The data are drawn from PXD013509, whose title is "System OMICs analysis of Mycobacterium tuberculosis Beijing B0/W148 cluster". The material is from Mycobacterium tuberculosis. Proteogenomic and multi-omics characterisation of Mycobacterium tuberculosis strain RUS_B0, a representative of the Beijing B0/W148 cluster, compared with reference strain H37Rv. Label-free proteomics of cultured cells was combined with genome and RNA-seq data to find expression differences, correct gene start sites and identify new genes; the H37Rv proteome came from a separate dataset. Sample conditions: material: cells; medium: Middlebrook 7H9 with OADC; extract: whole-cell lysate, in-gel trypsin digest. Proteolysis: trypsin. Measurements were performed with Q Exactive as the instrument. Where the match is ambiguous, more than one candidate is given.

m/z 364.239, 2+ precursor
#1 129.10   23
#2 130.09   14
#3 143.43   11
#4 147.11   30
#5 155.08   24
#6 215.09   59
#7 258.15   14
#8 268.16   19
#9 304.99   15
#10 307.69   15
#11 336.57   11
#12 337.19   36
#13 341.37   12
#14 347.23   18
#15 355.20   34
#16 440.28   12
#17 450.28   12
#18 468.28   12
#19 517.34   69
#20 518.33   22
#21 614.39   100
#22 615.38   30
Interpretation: IPGLSLK - 0.99
Calculated mass: 726.4640 Da
Bonds covered: 6 of 6
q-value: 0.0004
Protein: Lipoarabinomannan carrier protein LprG (lprG, P9WK45)
Residues: 68-74
Protein's organism: Mycobacterium tuberculosis
Residues the ladder does not order: none
Fragment annotation: 129.10 (y_1-H2O) | 130.09 (y_1-NH3) | 147.11 (y_1) | 155.08 (internal PG) | 258.15 (internal GLS) | 268.16 (b_3) | 307.69 (y_6^2) | 347.23 (y_3) | 450.28 (b_5-H2O) | 468.28 (b_5) | 517.34 (y_5) | 614.39 (y_6)